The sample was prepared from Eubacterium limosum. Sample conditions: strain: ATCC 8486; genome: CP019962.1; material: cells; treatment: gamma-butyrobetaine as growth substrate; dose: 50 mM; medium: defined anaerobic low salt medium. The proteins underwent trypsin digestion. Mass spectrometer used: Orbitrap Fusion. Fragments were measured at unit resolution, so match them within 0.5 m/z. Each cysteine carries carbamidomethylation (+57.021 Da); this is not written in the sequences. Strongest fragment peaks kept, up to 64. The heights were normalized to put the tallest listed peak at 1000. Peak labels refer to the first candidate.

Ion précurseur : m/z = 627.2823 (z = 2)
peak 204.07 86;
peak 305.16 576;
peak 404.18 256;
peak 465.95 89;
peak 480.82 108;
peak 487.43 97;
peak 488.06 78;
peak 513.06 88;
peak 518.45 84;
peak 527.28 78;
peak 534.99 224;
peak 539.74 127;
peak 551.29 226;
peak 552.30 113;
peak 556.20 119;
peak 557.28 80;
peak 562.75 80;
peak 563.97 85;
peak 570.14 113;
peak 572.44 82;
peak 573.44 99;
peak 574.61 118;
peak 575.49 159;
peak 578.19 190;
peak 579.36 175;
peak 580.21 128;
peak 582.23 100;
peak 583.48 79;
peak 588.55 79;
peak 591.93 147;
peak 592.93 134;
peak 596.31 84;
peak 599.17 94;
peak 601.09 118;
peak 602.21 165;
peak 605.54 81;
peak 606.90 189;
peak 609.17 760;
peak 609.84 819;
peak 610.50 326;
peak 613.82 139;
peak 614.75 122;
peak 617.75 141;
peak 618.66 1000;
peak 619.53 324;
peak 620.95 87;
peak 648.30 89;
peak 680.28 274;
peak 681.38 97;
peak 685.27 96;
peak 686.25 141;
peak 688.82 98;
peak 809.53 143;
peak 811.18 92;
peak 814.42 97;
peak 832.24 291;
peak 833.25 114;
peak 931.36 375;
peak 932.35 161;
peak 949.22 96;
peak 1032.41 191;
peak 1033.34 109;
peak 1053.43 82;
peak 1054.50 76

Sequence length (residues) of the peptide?
Residue count: 11.

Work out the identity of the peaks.
204.07 y2; 305.16 y3; 404.18 y4; 551.29 y5; 680.28 y6; 809.53 y7; 1053.43 y9; 527.28 y9(2+); 562.75 y10(2+); 556.20 b5-H2O; 685.27 b6-H2O; 832.24 b7-H2O; 931.36 b8-H2O; 1032.41 b9-H2O; 618.66 precursor-H2O(2+); 681.38 y6 13C; 833.25 b7-H2O 13C; 932.35 b8-H2O 13C; 1033.34 b9-H2O 13C

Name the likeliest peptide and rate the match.
EADEEEFVTGK (99%)

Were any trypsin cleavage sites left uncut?
Zero.

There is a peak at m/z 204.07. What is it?
m/z 204.07 corresponds to y2, i.e. the last 2 residues (GK), charge 1+.

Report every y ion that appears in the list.
y2, y3, y4, y5, y6, y7, y9 and y10.

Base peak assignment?
You are looking at precursor-H2O(2+) at m/z 618.66, which corresponds to the whole peptide after loss of water.